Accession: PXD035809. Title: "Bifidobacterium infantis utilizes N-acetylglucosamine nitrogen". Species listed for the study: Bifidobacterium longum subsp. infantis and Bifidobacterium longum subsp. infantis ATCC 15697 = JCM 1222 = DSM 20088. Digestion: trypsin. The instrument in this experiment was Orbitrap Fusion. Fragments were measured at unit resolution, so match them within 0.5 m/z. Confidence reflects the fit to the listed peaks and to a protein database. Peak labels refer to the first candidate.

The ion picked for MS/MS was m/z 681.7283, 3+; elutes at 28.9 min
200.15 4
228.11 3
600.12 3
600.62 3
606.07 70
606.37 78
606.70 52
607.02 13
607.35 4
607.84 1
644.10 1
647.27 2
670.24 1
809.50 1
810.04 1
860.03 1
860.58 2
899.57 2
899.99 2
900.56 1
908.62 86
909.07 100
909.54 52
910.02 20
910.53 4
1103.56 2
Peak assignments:
908.62  y18^2+
606.37  y18^3+
228.11  b2
1103.56  b11
600.12  y18-18^3+
First choice: NIPTGTVVHAIELRPLGGAK
ID confidence: tentative
Alternative assignments: none found